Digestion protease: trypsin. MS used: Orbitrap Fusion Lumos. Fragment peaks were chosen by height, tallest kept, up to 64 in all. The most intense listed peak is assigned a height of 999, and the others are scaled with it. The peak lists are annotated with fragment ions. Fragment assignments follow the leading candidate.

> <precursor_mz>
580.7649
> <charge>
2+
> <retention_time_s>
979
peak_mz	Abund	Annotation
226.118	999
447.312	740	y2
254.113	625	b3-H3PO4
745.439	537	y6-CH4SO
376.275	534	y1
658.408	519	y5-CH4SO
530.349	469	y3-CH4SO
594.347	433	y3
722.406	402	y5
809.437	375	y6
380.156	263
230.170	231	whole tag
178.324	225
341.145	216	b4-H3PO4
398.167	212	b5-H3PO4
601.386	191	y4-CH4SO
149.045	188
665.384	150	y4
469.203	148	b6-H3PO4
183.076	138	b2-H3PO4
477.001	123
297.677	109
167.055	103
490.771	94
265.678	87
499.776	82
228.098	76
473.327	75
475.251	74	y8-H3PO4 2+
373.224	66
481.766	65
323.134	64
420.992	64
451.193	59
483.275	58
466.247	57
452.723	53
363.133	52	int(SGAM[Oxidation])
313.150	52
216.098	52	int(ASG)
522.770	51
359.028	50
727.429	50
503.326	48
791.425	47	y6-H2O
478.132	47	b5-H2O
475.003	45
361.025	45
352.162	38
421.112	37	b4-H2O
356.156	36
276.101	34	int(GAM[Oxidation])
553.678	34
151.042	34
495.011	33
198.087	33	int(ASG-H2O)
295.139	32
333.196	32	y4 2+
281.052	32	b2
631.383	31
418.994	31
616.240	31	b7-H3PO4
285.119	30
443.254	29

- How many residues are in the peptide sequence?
  9 amino acid residues.

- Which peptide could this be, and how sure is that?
  - [Acetyl]-AS[Phospho]ASGAM[Oxidation]AK[TMT6plex] | 99%

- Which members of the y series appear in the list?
  y1, y2, y3, y4, y5 and y6.